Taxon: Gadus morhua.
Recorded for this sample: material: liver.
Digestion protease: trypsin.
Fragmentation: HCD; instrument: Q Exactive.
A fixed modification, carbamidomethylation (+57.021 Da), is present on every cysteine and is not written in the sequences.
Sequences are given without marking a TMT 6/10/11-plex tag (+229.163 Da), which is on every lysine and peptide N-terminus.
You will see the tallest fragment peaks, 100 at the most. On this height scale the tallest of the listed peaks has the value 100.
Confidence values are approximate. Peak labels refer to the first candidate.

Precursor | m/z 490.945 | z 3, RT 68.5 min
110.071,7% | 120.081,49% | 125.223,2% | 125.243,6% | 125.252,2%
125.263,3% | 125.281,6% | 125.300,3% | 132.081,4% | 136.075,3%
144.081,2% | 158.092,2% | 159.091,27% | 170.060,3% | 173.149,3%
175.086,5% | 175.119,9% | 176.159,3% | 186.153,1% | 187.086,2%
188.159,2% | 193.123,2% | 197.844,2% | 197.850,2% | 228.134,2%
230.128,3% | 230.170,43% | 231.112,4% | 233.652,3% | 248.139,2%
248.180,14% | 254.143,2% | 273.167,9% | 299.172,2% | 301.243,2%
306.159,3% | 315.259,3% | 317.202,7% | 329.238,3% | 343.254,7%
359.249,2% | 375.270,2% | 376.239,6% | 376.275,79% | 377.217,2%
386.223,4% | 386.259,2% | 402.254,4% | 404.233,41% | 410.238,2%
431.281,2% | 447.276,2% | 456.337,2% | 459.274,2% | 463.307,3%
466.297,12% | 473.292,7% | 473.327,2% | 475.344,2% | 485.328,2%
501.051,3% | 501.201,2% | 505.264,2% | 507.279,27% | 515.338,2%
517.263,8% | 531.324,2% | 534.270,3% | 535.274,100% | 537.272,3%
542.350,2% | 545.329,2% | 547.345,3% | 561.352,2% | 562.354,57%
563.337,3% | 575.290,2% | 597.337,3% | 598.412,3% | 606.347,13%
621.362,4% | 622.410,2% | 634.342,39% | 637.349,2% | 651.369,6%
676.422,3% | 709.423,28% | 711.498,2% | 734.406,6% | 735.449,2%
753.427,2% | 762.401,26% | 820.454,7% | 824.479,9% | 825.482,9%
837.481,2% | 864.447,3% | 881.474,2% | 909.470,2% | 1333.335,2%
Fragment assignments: y(1) at 376.275 | y(2) at 562.354 | y(3) at 709.423 | y(4) at 837.481 | b(1) at 317.202 | b(2) at 404.233 | b(3) at 535.274 | b(4) at 634.342 | b(5) at 762.401 | b(6) at 909.470 | y(1)-17 at 359.249 | y(2)-17 at 545.329 | y(2)-17^2 at 273.167 | y(4)-17 at 820.454 | b(2)-18 at 386.223 | b(3)-18 at 517.263 | a(2) at 376.239 | a(3) at 507.279 | a(4) at 606.347 | a(5) at 734.406 | a(6) at 881.474 | internal-VQ at 228.134 | imm. F at 120.081 | imm. W at 159.091 | tag ion at 230.170
Plausible peptides:
- SSMVQFWK (very strong, 99%)
Modified residues: only the fixed ones | Monoisotopic mass: 1469.8107 Da | Intensity explained: 71% | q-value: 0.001